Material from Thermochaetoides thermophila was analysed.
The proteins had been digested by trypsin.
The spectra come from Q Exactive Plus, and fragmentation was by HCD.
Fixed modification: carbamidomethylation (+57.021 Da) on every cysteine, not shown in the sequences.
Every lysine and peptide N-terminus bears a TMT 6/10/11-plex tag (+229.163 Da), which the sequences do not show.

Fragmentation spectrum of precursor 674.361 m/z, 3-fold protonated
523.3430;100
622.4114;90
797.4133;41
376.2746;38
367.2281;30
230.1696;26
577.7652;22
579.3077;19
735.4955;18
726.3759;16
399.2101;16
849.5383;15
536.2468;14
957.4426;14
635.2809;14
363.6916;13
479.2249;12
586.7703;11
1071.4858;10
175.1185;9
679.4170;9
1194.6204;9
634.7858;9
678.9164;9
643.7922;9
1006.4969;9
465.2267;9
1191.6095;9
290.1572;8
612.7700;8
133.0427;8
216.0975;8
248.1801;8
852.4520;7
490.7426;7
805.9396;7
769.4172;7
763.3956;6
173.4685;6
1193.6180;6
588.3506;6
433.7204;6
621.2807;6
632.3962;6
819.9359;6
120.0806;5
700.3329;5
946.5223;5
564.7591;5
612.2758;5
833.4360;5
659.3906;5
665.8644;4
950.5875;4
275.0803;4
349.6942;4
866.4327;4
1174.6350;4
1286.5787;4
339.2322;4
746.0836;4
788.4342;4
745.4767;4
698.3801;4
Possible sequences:
1. HPDFACNTNIVFK (prob. 99%)
Mods: only the fixed ones
Calculated mass: 2020.0606 Da
Explained intensity: 75%
Bond coverage: 11 of 12
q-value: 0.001
Protein match: lytic cellulose monooxygenase (C4-dehydrogenating) (CTHT_0000930, G0RYX6)
Protein positions: 49-61
Order not fixed by the main ion series: P2-D3
Ions assigned: y1 376.2746; y2 523.3430; y3 622.4114; y4 735.4955; y5 849.5383; y6 950.5875; b1 367.2281; b3 579.3077; b3 2+ 290.1572; b4 726.3759; b4 2+ 363.6916; b5 797.4133; b5 2+ 399.2101; b6 957.4426; b6 2+ 479.2249; b7 1071.4858; b7 2+ 536.2468; b8 2+ 586.7703; b9 1286.5787; b9 2+ 643.7922; b10 2+ 700.3329; b8-H2O 2+ 577.7652; b9-H2O 2+ 634.7858; b9-NH3 2+ 635.2809; a1 339.2322; a4 698.3801; a5 769.4172; internal NT 216.0975; internal CN 275.0803; imm(F) 120.0806; imm(C(cam)) 133.0427; tag ion 230.1696